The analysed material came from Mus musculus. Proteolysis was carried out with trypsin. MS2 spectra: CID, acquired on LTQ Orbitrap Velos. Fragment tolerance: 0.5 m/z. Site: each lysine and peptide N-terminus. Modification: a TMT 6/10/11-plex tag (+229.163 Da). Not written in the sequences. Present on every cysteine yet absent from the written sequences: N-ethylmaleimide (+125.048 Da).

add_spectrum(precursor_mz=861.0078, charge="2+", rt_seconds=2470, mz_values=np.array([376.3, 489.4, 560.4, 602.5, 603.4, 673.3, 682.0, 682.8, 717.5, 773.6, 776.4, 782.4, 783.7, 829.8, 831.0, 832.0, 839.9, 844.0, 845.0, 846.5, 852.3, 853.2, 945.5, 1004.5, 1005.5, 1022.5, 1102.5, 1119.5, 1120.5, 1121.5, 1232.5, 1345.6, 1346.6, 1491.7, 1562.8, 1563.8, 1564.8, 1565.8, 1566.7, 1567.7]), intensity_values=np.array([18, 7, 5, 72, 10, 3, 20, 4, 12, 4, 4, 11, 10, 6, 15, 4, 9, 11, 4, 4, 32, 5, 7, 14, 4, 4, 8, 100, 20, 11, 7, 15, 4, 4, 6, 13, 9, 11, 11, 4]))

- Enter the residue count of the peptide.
  It has 10 residues.

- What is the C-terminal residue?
  Lysine, written K.

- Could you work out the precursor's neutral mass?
  That works out to 1720.001 Da: (m/z − 1.00728) × 2.

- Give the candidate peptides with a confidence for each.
  * EFNRVEDIIK 0.99

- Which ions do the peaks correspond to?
  y1 +K 376.3; y2 +I 489.4; y3 +I 602.5; y4 +D 717.5; y5 +E 846.5; y6 +V 945.5; y9(2+) +FNR 682.0; b4 776.4; b6 +VE 1004.5; b7 +D 1119.5; b7(2+) 560.4; b8 +I 1232.5; b9 +I 1345.6; b7-NH3 1102.5; prec-H2O(2+) 852.3; y3 M+1 603.4; b6 M+1 1005.5; b7 M+1 1120.5; b9 M+1 1346.6